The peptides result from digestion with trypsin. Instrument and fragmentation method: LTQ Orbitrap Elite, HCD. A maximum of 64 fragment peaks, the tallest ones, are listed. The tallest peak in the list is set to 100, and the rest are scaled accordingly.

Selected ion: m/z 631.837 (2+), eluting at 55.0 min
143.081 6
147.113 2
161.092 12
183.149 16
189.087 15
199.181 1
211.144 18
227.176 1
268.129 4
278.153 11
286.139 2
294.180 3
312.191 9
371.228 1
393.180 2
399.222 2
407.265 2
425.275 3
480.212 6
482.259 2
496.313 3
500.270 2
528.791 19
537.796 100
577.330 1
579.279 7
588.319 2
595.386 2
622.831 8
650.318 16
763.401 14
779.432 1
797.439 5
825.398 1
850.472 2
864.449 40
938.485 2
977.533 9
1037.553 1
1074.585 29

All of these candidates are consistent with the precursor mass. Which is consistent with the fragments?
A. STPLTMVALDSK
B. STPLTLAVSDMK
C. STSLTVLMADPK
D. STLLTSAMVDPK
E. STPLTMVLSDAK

Answer: B
In terms of matched b and y ions, the counts are 11 for A, 16 for B, 5 for C, 5 for D and 11 for E.

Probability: 0.99
Peak labels:
147.113	y1
278.153	y2
393.180	y3
480.212	y4
579.279	y5
650.318	y6
763.401	y7
864.449	y8
977.533	y9
1074.585	y10
537.796	y10++
588.319	y11++
189.087	b2
286.139	b3
399.222	b4
500.270	b5
528.791	y10-H2O++
268.129	b3-H2O
482.259	b5-H2O
161.092	a2
371.228	a4
622.831	p-H2O++
183.149	internal PL-CO
211.144	internal PL
294.180	internal TPL-H2O
312.191	internal TPL
425.275	internal PLTL
496.313	internal PLTLA